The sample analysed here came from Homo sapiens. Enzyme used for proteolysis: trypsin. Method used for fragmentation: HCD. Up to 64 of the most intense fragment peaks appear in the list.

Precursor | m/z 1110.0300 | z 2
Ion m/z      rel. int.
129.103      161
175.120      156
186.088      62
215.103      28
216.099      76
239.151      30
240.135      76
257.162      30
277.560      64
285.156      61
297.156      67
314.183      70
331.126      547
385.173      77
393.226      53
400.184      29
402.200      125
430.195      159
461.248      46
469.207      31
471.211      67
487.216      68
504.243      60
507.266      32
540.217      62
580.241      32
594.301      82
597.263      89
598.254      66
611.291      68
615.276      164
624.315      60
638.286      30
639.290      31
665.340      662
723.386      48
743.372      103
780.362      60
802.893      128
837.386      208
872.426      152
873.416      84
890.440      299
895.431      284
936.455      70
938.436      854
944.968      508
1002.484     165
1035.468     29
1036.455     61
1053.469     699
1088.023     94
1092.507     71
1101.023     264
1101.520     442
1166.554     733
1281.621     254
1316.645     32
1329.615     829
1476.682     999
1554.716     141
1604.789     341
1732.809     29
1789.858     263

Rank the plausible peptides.
TNDVGQKFYLDTGDASNFAR (prob. 0.99)

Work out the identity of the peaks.
y13	1476.682
y9	938.436
y12	1329.615
y11	1166.554
y10	1053.469
y6	665.340
b3	331.126
y17^2	944.968
precursor-17^2	1101.520
y14	1604.789
b8	890.440
y16^2	895.431
precursor-18^2	1101.023
y16	1789.858
b11	1281.621
y8	837.386
y18^2	1002.484
b6	615.276
b4	430.195
y1	175.120
b8-18	872.426
b14	1554.716
y14^2	802.893
a4	402.200
b7	743.372
b6-18	597.263
b8-17	873.416
y5	594.301
b2	216.099
y17-17^2	936.455
int GQK	314.183
b5	487.216
b6-17	598.254
int GQ	186.088
int VGQ	285.156
y7	780.362
y3	393.226
y4	507.266
b5-18	469.207
int QK	257.162
int DVGQ	400.184
int DV	215.103

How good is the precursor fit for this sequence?
Referenced to the computed m/z of 1110.0218, the error is +7.4 ppm.

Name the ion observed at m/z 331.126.
At m/z 331.126 the ion is b3, which denotes the first 3 residues (TND), charge 1+.